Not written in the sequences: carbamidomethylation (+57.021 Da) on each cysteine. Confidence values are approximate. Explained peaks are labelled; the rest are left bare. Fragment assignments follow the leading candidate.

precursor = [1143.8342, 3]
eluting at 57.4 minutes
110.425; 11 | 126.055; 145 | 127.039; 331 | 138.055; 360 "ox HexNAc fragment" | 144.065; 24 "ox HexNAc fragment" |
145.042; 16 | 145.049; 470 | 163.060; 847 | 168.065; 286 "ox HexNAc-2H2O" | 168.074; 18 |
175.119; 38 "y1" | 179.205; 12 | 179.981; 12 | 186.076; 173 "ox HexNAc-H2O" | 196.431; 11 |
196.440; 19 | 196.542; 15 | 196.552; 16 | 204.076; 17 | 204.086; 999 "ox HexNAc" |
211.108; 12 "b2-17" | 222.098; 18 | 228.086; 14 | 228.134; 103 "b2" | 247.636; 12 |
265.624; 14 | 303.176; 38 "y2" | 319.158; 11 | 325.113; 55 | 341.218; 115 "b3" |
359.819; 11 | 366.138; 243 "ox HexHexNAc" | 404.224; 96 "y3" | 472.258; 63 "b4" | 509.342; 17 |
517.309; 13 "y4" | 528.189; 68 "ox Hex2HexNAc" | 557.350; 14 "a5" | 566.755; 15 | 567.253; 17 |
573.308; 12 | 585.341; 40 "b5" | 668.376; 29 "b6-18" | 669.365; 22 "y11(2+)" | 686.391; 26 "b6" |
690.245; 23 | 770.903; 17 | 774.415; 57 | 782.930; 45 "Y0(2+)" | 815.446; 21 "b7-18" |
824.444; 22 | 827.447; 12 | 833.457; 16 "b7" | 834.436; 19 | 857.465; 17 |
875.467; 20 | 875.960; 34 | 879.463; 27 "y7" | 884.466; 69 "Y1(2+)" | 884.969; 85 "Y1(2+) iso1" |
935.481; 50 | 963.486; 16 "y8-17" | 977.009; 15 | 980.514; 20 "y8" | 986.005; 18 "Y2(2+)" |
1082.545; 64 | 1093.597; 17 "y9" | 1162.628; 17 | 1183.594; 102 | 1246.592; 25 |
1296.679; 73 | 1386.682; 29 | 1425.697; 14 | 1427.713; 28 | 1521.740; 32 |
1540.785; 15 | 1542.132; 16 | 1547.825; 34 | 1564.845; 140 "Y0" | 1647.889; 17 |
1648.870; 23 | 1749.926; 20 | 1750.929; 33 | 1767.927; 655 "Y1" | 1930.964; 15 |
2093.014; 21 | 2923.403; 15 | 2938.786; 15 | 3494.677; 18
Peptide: LNLMLTFTN[Glycan:HexNAc2Hex9]ITQR (confidence 0.90)
Mods: an N-glycan of composition HexNAc2Hex9 on N9; Theoretical neutral mass: 3428.4785 Da; Mass error: +0.7 ppm; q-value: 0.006; Neutral mass: 3428.481 Da

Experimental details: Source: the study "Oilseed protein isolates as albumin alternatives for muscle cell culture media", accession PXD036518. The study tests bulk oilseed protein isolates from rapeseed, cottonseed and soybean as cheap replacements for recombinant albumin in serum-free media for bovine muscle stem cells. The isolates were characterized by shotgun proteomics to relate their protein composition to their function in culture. Conditions of this sample: organism: Glycine max; material: soybean protein isolate; extract: alkaline extraction, acid precipitation, soluble at pH 7.2, ultrafiltration 3 kDa. For digestion, trypsin was used. Mass spectrometer Orbitrap Exploris 480, fragmentation HCD.